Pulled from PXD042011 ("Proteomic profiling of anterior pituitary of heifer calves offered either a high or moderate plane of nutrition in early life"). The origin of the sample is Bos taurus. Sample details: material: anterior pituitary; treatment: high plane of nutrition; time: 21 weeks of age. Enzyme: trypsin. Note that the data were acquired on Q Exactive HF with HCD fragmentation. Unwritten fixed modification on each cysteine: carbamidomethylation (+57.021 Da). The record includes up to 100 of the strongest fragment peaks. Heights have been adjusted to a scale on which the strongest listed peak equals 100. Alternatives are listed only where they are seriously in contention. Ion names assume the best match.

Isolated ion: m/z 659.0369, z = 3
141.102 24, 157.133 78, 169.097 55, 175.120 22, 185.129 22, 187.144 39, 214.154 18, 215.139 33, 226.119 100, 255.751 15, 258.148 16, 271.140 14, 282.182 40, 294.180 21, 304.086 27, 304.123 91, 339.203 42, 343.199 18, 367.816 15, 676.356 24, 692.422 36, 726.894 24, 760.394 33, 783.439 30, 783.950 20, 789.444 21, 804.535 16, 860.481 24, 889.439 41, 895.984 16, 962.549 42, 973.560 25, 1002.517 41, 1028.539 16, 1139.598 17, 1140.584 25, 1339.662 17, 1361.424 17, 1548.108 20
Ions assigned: {"175.120": "y1 +R", "760.394": "y6", "889.439": "y7 +E", "1002.517": "y8 +L", "1139.598": "y9 +H", "726.894": "y12^2 +LSL", "783.439": "y13^2 +L", "895.984": "y15^2 +PQ", "185.129": "b2 +AL", "282.182": "b3 +P", "157.133": "a2", "339.203": "internal LPQ", "343.199": "internal QLT"}
Best candidate: ALPQLLSLHLEENQLTR (99%)
PTMs: none
Chemical formula: C87H147N25O27
Mass error: -0.5 ppm
Share of listed intensity explained: 36%
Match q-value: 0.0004
Observed mass: 1974.089 Da
Stretches of unproven order: A1-L2, L6-L8, E12-T16